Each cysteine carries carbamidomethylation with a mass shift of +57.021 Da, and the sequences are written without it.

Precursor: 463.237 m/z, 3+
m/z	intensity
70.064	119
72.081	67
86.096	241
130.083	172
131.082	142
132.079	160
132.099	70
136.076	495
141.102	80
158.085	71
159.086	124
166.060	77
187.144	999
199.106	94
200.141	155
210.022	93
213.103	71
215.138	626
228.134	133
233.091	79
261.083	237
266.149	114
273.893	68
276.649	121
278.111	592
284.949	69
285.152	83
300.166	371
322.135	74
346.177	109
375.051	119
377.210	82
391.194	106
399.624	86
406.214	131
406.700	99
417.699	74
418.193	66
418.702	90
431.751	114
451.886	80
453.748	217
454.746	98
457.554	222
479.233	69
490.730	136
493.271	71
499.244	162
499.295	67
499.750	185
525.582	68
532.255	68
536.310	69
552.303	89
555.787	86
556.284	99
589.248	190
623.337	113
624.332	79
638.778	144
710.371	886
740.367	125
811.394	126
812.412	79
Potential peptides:
  YNIWASTPHGNK [0.90]
Modified residues: none; Elemental formula: C63H90N18O18; Monoisotopic mass: 1386.6680 Da; Intensity explained: 36%; Cleavages seen: 6 of 11; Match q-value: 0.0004; Protein match: YTH domain-containing family protein (L484_003931, W9QYM7); Measured neutral mass: 1386.689 Da; Order not shown by the fragments: Y1-N2, S6-T7, P8-G10, N11-K12
Peak annotations:
y(2)^2+	131.08
y(5)^2+	276.65
y(7)	740.37
y(8)	811.39
y(8)^2+	406.21
y(9)^2+	499.24
y(10)^2+	555.79
b(2)	278.11
b(3)	391.19
y(3)-H2O	300.17
y(9)-NH3^2+	490.73
b(2)-NH3	261.08
p-NH3^3+	457.55
imm(P)	70.06
imm(L/I)	86.10
imm(Y)	136.08
y(9)^2+ iso1	499.75
y(10)^2+ iso1	556.28

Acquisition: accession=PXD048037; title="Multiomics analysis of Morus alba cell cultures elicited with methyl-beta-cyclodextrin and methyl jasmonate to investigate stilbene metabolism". The sample was obtained from Morus alba. The sample: material: suspension culture cells; extract: total protein, phenol extraction, tryptic digest. Proteins were cut into peptides with trypsin. MS instrument: 6550 iFunnel Q-TOF LC/MS | fragmentation: CID.